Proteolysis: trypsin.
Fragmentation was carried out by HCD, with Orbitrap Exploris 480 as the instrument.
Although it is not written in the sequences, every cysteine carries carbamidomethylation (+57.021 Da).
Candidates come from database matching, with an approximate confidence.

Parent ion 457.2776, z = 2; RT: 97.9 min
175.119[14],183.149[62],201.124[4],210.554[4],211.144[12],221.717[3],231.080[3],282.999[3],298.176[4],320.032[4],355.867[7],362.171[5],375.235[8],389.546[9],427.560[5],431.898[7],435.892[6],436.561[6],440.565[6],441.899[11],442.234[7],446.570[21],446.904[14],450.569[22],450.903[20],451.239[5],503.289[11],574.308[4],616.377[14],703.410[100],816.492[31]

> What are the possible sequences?
PISLQSIR
Posterior probability: 99%

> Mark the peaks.
y6 at 703.410, a2 at 183.149, y7 at 816.492, y1 at 175.119, y5 at 616.377, b2 at 211.144, y4 at 503.289, y3 at 375.235, internal IS at 201.124, b3 at 298.176

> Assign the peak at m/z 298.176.
The ion b3 accounts for m/z 298.176: the first 3 residues (PIS), charge 1+.